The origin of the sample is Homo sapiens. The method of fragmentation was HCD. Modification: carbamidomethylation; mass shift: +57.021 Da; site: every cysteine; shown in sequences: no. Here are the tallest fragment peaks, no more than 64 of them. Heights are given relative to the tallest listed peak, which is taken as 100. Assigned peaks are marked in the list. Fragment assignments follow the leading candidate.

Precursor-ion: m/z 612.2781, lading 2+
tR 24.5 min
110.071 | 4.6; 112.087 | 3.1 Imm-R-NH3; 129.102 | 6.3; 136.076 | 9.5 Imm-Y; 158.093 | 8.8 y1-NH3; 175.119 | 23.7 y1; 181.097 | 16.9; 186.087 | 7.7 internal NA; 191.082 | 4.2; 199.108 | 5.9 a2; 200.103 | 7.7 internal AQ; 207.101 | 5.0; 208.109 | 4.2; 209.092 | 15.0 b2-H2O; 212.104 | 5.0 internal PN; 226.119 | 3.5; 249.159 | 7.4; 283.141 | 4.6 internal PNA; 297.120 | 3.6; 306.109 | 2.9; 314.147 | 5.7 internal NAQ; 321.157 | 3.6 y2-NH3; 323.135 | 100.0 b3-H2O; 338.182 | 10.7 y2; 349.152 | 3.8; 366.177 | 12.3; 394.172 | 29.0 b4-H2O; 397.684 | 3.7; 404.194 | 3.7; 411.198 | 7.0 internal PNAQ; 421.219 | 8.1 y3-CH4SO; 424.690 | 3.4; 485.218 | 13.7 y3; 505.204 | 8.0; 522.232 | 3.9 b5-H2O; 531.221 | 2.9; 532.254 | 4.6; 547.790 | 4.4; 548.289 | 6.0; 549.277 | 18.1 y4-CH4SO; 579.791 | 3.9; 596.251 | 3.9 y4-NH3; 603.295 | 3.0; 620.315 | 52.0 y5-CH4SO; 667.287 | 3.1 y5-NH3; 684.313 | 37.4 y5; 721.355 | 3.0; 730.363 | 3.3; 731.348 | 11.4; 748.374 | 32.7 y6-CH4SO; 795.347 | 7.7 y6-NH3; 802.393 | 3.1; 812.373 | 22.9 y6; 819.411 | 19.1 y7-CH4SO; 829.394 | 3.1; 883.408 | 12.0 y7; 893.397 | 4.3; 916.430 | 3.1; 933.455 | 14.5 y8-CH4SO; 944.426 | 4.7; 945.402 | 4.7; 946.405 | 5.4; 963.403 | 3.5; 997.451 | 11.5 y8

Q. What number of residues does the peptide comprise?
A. A total of 10 residues.

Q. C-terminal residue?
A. R, arginine.

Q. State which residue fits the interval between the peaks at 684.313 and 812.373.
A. The step is 128.060; glutamine (Q) has residue mass 128.059 and matches it.

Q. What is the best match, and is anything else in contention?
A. EPNAQAQM(+15.99)YR
ID confidence: secure

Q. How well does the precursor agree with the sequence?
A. The calculated m/z comes out at 612.2773, for an error of +1.3 ppm.